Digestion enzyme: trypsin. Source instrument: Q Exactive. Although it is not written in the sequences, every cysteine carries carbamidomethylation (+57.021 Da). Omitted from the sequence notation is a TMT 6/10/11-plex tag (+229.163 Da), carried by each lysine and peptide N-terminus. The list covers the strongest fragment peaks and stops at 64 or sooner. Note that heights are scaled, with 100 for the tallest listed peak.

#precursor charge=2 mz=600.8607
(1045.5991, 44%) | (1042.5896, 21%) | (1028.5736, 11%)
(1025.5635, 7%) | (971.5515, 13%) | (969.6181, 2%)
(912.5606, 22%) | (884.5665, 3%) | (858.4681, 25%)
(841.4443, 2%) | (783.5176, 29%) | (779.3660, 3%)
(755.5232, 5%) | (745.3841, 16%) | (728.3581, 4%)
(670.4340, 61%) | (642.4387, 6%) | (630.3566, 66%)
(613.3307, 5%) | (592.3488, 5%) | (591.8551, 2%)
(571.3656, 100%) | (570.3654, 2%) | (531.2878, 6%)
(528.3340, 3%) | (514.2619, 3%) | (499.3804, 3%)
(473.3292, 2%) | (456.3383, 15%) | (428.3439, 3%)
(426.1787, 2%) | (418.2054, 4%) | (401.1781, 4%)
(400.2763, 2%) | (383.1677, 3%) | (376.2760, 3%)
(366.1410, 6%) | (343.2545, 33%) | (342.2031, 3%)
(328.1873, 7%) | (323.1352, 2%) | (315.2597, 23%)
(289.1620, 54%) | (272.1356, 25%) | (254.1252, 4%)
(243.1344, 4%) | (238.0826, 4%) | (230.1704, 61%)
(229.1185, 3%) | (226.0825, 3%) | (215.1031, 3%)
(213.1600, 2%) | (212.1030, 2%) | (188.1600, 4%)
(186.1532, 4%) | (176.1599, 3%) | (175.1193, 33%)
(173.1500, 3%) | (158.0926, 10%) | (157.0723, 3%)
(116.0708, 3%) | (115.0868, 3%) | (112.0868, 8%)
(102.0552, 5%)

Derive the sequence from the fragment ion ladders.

Charge 2+ and m/z 600.8607 put the neutral mass of the precursor at 1199.707 Da.

With water plus a proton (19.018) as the starting point, the y ladder from the C-terminus reads:
y1 175.1193: +156.1015 = R
y2 289.1620: +114.0427 = N
y3 418.2054: +129.0434 = E
y4 531.2878: +113.0824 = L/I
y5 630.3566: +99.0688 = V
y6 745.3841: +115.0275 = D
y7 858.4681: +113.0840 = L/I
Mass difference, last y ion to MH+: 342.25 = L/I with the terminal +229.16

From a start of one proton (1.007), the b ions read from the N-terminal end:
b1 343.2545: +342.2472 = L/I with the terminal +229.16
b2 456.3383: +113.0838 = L/I
b3 571.3656: +115.0273 = D
b4 670.4340: +99.0684 = V
b5 783.5176: +113.0836 = L/I
b6 912.5606: +129.0430 = E
Going from the last b ion to the whole peptide (MH+ minus water): 270.14 = maybe N + R; order not shown

Match: LIDVLENR, calculated mass 1199.708 Da. The mass differences alone cannot distinguish L from I.

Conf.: 99%
Identified fragments: imm(E) 102.0552, imm(R-NH3) 112.0868, y1-NH3 158.0926, y1 175.1193, internal-VL 213.1600, internal-DV 215.1031, internal-ID 229.1185, intact tag 230.1704, internal-LE 243.1344, y2-NH3 272.1356, y2 289.1620, a1 315.2597, internal-IDV 328.1873, internal-VLE 342.2031, b1 343.2545, y3-NH3 401.1781, y3 418.2054, a2 428.3439, b2 456.3383, y4-NH3 514.2619, y4 531.2878, b3 571.3656, precursor-H2O++ 591.8551, precursor-NH3++ 592.3488, y5-NH3 613.3307, y5 630.3566, a4 642.4387, b4 670.4340, y6-NH3 728.3581, y6 745.3841, a5 755.5232, b5 783.5176, y7-NH3 841.4443, y7 858.4681, a6 884.5665, b6 912.5606